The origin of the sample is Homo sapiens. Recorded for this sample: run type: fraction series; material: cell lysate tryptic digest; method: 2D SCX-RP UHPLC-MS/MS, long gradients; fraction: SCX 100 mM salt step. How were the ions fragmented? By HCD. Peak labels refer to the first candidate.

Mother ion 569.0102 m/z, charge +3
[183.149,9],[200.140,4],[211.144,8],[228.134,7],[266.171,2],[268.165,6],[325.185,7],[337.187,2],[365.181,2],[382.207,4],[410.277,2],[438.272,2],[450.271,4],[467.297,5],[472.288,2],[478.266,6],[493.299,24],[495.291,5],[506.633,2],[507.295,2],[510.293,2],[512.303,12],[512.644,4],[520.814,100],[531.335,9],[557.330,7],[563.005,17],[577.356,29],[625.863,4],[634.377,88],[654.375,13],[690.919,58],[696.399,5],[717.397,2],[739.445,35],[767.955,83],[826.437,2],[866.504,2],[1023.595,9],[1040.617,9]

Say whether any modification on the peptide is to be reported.
The answer is no.

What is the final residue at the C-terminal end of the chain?
Residue: arginine (R).

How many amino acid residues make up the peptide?
It contains 16 residues.

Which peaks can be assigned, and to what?
int. PL-CO = 183.15, a3 = 200.14, int. PL = 211.14, b3 = 228.13, y4²⁺ = 266.17, int. LGP = 268.17, b4 = 325.19, int. GPLN = 382.21, a5 = 410.28, b5 = 438.27, y8²⁺ = 472.29, y13³⁺ = 493.30, int. PLLAD = 510.29, y9-NH3²⁺ = 512.30, y9²⁺ = 520.81, y4 = 531.34, p-H2O³⁺ = 563.01, y10²⁺ = 577.36, y11-NH3²⁺ = 625.86, y11²⁺ = 634.38, y12²⁺ = 690.92, y6 = 717.40, y13²⁺ = 739.45, y14²⁺ = 767.96, y9-NH3 = 1023.60, y9 = 1040.62

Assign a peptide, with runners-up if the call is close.
GLGPLNIPLLADVTRR
Match confidence: 0.99